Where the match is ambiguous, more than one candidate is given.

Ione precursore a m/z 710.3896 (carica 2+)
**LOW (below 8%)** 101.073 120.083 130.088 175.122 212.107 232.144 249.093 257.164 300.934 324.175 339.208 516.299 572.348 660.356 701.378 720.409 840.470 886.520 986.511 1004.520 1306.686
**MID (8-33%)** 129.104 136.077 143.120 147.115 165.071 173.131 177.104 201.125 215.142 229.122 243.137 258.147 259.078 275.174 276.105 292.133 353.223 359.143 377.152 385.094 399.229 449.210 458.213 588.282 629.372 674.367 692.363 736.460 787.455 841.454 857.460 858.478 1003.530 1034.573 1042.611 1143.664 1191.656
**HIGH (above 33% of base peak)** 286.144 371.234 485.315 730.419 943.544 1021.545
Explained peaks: {"imm. Q": 101.073, "y1-H2O": 129.104, "y1-NH3": 130.088, "imm. Y": 136.077, "y1": 147.115, "a2": 201.125, "b2": 229.122, "y2-H2O": 257.164, "a3": 258.147, "y2": 275.174, "b3": 286.144, "YQ internal": 292.133, "PLQ internal": 339.208, "y3-NH3": 371.234, "b4": 399.229, "N(+0.98)GIY internal": 449.210, "y4": 485.315, "y5": 572.348, "y6": 629.372, "prec-H2O++": 701.378, "y7": 730.419, "y8-H2O": 840.470, "y8-NH3": 841.454, "y8": 858.478, "y9-H2O": 1003.530, "y9-NH3": 1004.520, "y9": 1021.545, "y11": 1191.656, "y12": 1306.686}
First choice: IN(+0.98)GIYQTGSPLQK
Conf.: 0.99
Also possible: none
Modified residues: deamidation on N2; Formula: C63H102N16O21; Calculated mass: 1418.7405 Da; Residues whose order the peaks leave open: P10-L11

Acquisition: The sample: material: bacterial cells; medium: meat simulation medium; time: exponential growth phase. Digestion was done with trypsin. The instrument was Q Exactive HF-X, and the fragmentation method was HCD.